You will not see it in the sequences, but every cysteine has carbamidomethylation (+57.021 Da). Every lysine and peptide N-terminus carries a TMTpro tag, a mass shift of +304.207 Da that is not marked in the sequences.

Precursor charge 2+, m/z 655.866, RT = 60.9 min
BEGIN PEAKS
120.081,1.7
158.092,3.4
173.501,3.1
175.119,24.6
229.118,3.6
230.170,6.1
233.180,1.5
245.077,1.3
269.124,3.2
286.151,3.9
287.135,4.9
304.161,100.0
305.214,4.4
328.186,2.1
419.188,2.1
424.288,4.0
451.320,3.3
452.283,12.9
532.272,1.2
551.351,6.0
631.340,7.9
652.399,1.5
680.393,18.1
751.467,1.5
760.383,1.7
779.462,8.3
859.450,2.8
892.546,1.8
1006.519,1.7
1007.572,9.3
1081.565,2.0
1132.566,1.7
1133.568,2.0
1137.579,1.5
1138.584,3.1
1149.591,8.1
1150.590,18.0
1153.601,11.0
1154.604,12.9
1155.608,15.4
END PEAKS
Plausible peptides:
#1 FVEVLDER 99%
Mods: only the fixed ones; Explained intensity: 71%; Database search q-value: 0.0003; Source protein: Small G protein signaling modulator 3 (Sgsm3, Q6P6R7); Position in protein: 532-539; Protein's organism: Rattus norvegicus; Observed mass: 1309.717 Da; Order not shown by the fragments: none
Ions assigned:
120.081,immonium F
158.092,y1-NH3
175.119,y1
229.118,internal VE
245.077,internal DE
286.151,y2-H2O
287.135,y2-NH3
304.161,y2
305.214,tag ion
328.186,internal VEV
419.188,y3
424.288,a1
452.283,b1
532.272,y4
551.351,b2
631.340,y5
652.399,a3
680.393,b3
751.467,a4
760.383,y6
779.462,b4
859.450,y7
892.546,b5
1007.572,b6

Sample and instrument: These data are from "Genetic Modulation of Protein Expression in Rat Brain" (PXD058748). Sample species: Rattus norvegicus. Sample details: material: whole brain. Digestion: trypsin. Instrument: Orbitrap Fusion (fragmentation by HCD).